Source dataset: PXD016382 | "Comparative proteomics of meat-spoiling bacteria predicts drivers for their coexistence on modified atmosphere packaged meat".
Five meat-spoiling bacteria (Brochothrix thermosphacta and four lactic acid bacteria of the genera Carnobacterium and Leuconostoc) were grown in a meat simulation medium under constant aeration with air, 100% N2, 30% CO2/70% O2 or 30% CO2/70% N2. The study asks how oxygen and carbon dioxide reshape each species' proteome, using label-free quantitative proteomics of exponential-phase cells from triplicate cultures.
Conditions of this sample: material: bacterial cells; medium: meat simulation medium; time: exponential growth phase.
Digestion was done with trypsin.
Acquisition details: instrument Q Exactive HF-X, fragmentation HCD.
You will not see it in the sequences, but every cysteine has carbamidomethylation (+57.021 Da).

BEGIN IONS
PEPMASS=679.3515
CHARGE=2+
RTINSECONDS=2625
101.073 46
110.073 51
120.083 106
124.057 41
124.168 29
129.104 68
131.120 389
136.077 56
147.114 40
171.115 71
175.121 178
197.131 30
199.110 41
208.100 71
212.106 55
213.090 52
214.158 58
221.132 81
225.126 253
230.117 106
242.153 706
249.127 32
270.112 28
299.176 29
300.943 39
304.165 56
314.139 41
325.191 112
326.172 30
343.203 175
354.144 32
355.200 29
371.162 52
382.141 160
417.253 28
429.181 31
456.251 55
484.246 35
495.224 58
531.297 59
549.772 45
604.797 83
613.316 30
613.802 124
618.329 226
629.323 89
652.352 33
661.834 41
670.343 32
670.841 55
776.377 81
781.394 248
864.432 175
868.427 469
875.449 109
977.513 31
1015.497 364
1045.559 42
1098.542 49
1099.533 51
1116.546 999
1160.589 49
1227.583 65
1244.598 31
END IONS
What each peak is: [(175.121, "y1 +R"), (304.165, "y2 +E"), (417.253, "y3 +I"), (531.297, "y4 +N"), (618.329, "y5 +S"), (781.394, "y6 +Y"), (868.427, "y7 +S"), (1015.497, "y8 +F"), (1116.546, "y9 +T"), (1244.598, "y10 +Q"), (242.153, "b2 +IQ"), (343.203, "b3 +T"), (1098.542, "y9-H2O"), (549.772, "y9-H2O++"), (1227.583, "y10-NH3"), (613.802, "y10-H2O++"), (225.126, "b2-NH3"), (325.191, "b3-H2O"), (326.172, "b3-NH3"), (214.158, "a2"), (670.343, "precursor-H2O++"), (670.841, "precursor-NH3++"), (212.106, "internal-QT-H2O"), (221.132, "internal-TF-CO"), (230.117, "internal-QT"), (249.127, "internal-TF"), (101.073, "imm. Q"), (120.083, "imm. F"), (136.077, "imm. Y")]
Best hit: IQTFSYSNIER
ID confidence: high, 99%
Calculated monoisotopic mass: 1356.6674 Da; Intensity explained: 68%; Cleavages seen: 10 of 10; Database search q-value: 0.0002; Protein match: ABC transporter ATP-binding protein/permease (MX635_11705, A0AAW8RHD1); Location: 95-105; Protein's organism: Carnobacterium divergens; Stretches of unproven order: none